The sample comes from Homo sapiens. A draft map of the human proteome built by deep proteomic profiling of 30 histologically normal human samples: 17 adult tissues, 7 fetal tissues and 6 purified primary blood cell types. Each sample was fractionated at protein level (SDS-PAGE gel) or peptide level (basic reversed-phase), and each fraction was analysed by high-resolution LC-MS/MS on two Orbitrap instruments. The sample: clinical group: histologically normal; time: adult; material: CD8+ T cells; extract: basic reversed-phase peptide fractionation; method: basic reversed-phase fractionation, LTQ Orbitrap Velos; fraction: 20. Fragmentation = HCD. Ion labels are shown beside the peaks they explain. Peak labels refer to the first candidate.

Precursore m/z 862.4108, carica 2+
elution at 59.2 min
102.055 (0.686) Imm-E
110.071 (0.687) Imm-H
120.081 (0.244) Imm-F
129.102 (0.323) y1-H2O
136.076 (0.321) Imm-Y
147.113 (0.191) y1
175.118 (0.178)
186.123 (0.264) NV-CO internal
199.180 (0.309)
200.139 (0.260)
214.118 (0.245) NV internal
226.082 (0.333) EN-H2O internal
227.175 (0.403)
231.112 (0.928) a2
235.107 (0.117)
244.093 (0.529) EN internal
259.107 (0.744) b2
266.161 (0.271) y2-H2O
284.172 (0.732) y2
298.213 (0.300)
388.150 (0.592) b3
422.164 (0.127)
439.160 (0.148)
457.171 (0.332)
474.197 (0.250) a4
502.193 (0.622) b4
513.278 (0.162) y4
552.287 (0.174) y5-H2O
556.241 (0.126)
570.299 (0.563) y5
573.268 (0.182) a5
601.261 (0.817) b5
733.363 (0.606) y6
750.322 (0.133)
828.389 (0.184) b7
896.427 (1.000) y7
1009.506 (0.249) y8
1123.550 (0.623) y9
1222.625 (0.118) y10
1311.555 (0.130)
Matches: {"[Gln->pyro-Glu]-QFENVNIYYGTQHK": "99%"}
PTMs: cyclisation to pyroglutamate on the N-terminus | Formula: C79H110N20O24 | Bond coverage: 11 of 13 | Residues whose order the peaks leave open: Q1-F2, T11-Q12